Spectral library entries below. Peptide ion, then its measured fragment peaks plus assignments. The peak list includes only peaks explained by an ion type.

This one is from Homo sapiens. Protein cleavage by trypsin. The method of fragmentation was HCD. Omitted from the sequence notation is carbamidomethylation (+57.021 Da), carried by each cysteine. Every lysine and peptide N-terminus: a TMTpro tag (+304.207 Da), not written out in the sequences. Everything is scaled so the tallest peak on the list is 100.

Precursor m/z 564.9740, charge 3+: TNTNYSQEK
[795.450, 16] = y4
[778.426, 11] = y4-17
[735.394, 65] = b4
[708.420, 14] = y3
[707.403, 6] = a4
[691.393, 12] = y3-17
[621.351, 27] = b3
[603.343, 14] = b3-18
[580.361, 41] = y2
[562.350, 10] = y2-18
[520.304, 36] = b2
[451.320, 97] = y1
[406.263, 26] = b1
[378.268, 10] = a1
[345.708, 10] = y3-18(2+)
[305.215, 29] = intact tag
[136.075, 100] = Y immonium
Match probability: 99%

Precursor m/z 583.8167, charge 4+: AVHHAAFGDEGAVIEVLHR
[994.585, 5] = y9 M+1
[993.581, 4] = y9
[891.516, 5] = b6
[865.523, 17] = y7
[820.474, 11] = b5
[784.403, 14] = b13(2+) M+1
[783.901, 9] = b13(2+)
[766.454, 82] = y6
[749.436, 17] = b4
[734.869, 76] = b12(2+) M+1
[734.367, 51] = b12(2+)
[721.444, 6] = a4
[699.350, 100] = b11(2+) M+1
[698.849, 81] = b11(2+)
[690.345, 7] = b11-18(2+) M+1
[689.843, 6] = b11-18(2+)
[670.840, 20] = b10(2+) M+1
[670.339, 18] = b10(2+)
[653.371, 98] = y5
[635.360, 10] = y5-18
[612.379, 60] = b3
[606.318, 77] = b9(2+) M+1
[605.817, 77] = b9(2+)
[548.305, 15] = b8(2+)
[524.329, 53] = y4
[519.794, 17] = b7(2+)
[475.320, 26] = b2
[446.260, 52] = b6(2+)
[425.261, 30] = y3
[410.741, 45] = b5(2+)
[408.235, 6] = y3-17
[404.215, 6] = b9(3+)
[383.732, 7] = y6(2+)
[376.252, 13] = b1
[375.223, 35] = b4(2+)
[342.202, 7] = int VIE
[320.124, 4] = int FGD
[318.184, 6] = y5-18(2+)
[312.177, 23] = y2
[295.151, 14] = y2-17
[243.133, 13] = int IE
[215.139, 8] = int IE-28
[213.159, 5] = int VI
[209.103, 6] = int HA
[187.071, 5] = int EG
[185.164, 13] = int VI-28
[175.119, 47] = y1
[158.092, 5] = y1-17
[120.081, 16] = F immonium
[110.071, 91] = H immonium
Match probability: 99%